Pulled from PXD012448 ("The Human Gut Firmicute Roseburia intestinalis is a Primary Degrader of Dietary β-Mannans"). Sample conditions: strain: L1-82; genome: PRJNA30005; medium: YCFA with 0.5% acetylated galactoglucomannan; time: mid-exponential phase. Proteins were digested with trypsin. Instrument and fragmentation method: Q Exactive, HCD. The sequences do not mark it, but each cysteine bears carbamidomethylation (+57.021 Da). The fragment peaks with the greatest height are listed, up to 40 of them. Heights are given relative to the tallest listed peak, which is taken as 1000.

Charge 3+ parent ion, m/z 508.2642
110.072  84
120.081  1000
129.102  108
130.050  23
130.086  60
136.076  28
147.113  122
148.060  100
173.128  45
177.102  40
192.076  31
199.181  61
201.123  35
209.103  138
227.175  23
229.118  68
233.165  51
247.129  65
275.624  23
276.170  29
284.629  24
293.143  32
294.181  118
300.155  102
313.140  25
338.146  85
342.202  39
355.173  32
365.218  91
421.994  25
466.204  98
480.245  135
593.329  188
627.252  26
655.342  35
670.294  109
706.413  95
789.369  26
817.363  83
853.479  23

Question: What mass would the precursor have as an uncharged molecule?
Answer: 1521.771 Da [(m/z − 1.00728) × 3].

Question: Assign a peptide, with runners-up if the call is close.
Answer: AHEQFGFLLDAFK
P(correct): 99%

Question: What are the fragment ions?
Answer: 120.081 [imm(F)] | 593.329 [y5] | 209.103 [b2] | 480.245 [y4] | 147.113 [y1] | 294.181 [y2] | 670.294 [b6] | 129.102 [y1-H2O] | 300.155 [internal LDA] | 466.204 [b4] | 706.413 [y6] | 365.218 [y3] | 338.146 [b3] | 110.072 [imm(H)] | 817.363 [b7] | 229.118 [internal LD] | 199.181 [internal LL-CO] | 130.086 [y1-NH3] | 342.202 [internal LLD] | 201.123 [internal LD-CO] | 276.170 [y2-H2O] | 789.369 [a7] | 853.479 [y7] | 227.175 [internal LL]

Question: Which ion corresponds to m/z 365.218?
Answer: m/z: 365.218 | Ion: y3 | Description: the last 3 residues (AFK), charge 1+